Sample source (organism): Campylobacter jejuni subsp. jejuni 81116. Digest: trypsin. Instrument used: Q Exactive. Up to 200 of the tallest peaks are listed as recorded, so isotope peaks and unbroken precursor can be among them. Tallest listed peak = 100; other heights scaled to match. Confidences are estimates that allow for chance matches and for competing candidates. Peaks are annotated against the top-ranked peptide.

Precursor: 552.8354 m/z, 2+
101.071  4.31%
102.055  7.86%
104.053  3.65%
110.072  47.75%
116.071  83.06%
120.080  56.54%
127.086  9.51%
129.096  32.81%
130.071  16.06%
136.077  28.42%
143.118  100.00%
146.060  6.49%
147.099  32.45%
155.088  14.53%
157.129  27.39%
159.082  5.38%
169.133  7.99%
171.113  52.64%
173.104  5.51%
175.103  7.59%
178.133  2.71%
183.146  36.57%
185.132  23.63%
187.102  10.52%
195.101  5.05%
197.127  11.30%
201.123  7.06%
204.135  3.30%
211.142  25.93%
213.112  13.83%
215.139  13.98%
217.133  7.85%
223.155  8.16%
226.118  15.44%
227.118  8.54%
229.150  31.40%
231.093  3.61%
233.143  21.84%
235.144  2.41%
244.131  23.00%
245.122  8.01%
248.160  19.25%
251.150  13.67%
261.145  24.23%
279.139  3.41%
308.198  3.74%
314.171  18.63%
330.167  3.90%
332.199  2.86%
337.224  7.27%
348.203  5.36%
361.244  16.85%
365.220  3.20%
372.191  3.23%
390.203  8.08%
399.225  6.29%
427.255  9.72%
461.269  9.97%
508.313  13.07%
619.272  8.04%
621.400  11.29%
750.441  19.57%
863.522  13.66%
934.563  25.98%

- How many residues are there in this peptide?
  10 residues in total.

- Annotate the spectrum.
  248.160 -> y2 +TK; 361.244 -> y3 +L; 508.313 -> y4 +F; 621.400 -> y5 +L; 750.441 -> y6 +E; 863.522 -> y7 +L; 934.563 -> y8 +A; 171.113 -> b2 +AV; 337.224 -> b4-H2O; 143.118 -> a2; 314.171 -> int. ALE; 372.191 -> int. ELF-H2O; 390.203 -> int. ELF; 427.255 -> int. ALEL; 102.055 -> imm E; 120.080 -> imm F

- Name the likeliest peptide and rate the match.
  * AVALELFLTK (prob. 99%)

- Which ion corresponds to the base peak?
  m/z 143.118 is labelled a2, which refers to the first 2 residues (AV), charge 1+, minus CO.

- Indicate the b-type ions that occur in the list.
  b2.